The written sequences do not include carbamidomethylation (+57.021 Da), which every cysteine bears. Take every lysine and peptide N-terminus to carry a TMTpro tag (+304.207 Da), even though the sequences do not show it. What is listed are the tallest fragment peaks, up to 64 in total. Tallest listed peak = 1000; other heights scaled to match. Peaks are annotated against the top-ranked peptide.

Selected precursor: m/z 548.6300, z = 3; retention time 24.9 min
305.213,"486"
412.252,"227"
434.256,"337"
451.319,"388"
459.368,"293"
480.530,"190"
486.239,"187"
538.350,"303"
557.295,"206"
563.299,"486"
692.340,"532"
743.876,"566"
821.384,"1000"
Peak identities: [(305.21, "cleaved tag"), (412.25, "y4 2+"), (434.26, "b1"), (451.32, "y1"), (538.35, "y2"), (563.30, "b2"), (692.34, "b3"), (821.38, "b4")]
Peptide candidates:
1. EEEEERSK | 99%
Modified residues: only the fixed ones | Calculated mass: 1642.8659 Da | Share of listed intensity explained: 72% | Cleavages seen: 6 of 7 | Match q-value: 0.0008 | From protein: Disheveled-associated activator of morphogenesis 1 (DAAM1, Q9Y4D1) | Protein positions: 125-132 | Organism: Homo sapiens | Residues whose order the peaks leave open: E5-R6

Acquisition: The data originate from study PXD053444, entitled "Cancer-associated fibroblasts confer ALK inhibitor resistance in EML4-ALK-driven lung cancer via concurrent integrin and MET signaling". The sample under study is from Homo sapiens. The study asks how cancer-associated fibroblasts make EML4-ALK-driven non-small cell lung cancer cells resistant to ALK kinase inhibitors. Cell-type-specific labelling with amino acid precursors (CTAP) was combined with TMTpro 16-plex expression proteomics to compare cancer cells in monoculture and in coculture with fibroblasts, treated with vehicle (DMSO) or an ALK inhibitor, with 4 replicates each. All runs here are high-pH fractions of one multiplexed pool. Experimental condition: run type: fraction series; extract: whole proteome (no phospho-enrichment); tmt channels: vehicle (DMSO) or ALK inhibitor (AL1), monoculture or coculture with fibroblasts, 4 replicates each; fraction: 19. Proteins were proteolysed with trypsin. The experiment used Q Exactive as its mass spectrometer.